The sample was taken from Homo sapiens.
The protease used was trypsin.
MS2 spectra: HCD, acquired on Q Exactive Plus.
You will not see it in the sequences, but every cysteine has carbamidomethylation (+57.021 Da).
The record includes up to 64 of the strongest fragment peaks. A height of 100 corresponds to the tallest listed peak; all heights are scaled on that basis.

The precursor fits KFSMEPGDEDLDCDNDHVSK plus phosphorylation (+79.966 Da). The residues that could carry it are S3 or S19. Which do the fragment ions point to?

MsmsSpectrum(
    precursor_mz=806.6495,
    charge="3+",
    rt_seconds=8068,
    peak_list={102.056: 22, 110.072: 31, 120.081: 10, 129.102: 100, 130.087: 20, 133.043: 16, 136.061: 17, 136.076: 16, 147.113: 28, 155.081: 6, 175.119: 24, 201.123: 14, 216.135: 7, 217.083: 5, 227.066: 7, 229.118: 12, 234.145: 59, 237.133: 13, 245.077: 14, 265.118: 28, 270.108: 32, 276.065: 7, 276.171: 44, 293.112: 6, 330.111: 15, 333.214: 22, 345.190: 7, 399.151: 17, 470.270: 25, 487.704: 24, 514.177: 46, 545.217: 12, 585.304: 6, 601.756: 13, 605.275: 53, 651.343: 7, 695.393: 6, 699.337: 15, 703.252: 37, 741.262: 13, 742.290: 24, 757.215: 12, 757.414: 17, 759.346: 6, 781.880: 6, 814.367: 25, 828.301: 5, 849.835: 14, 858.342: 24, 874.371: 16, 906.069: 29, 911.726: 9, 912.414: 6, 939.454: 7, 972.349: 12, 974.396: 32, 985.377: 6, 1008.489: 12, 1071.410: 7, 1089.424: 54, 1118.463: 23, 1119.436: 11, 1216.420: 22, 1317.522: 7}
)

S3 accounts for y2 at 234.145, b5 at 703.252 and y9 at 1089.424, which S19 cannot do. Localized to S3: KFS[Phospho]MEPGDEDLDCDNDHVSK.

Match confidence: 99%
Ion assignments:
102.056	immonium E
110.072	immonium H
120.081	immonium F
129.102	y1-18
130.087	y1-17
133.043	immonium C(cam)
147.113	y1
155.081	int. PG
201.123	int. DL-28
216.135	y2-18
217.083	int. DE-28
227.066	int. DE-18
229.118	int. DL
234.145	y2
237.133	int. HV
245.077	int. DE
270.108	int. PGD
276.065	int. DC
276.171	b2
333.214	y3
345.190	b3-98
399.151	int. EPGD
470.270	y4
487.704	y8(2+)
514.177	int. PGDED
545.217	y9(2+)
585.304	y5
601.756	y10(2+)
605.275	b5-98
699.337	y6
703.252	b5
759.346	b7-98
814.367	y7
849.835	y15-17(2+)
858.342	y15(2+)
874.371	b8-98
972.349	b8
974.396	y8
1071.410	y9-18
1089.424	y9
1216.420	b10
1317.522	y11